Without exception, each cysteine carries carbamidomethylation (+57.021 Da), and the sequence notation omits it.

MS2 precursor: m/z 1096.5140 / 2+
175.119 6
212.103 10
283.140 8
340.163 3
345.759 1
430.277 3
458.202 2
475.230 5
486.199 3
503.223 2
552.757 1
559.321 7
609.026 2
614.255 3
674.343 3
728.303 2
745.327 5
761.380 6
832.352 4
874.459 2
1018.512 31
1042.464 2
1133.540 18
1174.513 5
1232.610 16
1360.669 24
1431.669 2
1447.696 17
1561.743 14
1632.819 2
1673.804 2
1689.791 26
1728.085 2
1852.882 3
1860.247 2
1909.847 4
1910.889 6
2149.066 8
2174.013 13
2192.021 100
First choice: PNAGYGANSGAVDGSLSDEAALR
Estimated confidence: very high
Modified residues: none; Molecular formula: C90H142N28O36; Theoretical neutral mass: 2191.0142 Da; Mass error: -0.3 ppm; Intensity explained: 88%; Bonds covered: 16 of 22; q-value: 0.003; From protein: Peptidoglycan-associated lipoprotein (pal, Q9I4Z4); Location: 40-62; Taxon: Pseudomonas aeruginosa; Neutral mass: 2191.013 Da; Residues the ladder does not order: P1-N2, G6-A7, G10-A11, G14-S15, A20-L22
Assigned peaks: {"y1": 175.119, "b2": 212.103, "b3": 283.140, "b4": 340.163, "y4": 430.277, "a5": 475.230, "b5-NH3": 486.199, "b5": 503.223, "y5": 559.321, "b7-NH3": 614.255, "y6": 674.343, "b8-NH3": 728.303, "b8": 745.327, "y7": 761.380, "b9": 832.352, "y8": 874.459, "y10": 1018.512, "b12-NH3": 1042.464, "y11": 1133.540, "b13": 1174.513, "y12": 1232.610, "y14": 1360.669, "b16": 1431.669, "y15": 1447.696, "y16": 1561.743, "y18": 1689.791, "y19": 1852.882, "p": 2192.021}

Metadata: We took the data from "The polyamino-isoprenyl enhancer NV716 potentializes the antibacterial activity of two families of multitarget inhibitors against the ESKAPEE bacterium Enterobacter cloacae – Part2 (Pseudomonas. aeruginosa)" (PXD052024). Organism of origin: Pseudomonas aeruginosa BWHPSA046. Sample details: strain: PAO1; material: total cell lysate; extract: streptavidin enrichment of desthiobiotin-clicked proteins. Proteins were subjected to digestion with trypsin. Mass spectrometer used: Q Exactive Plus. Note that fragments of known charge are reported as if singly charged.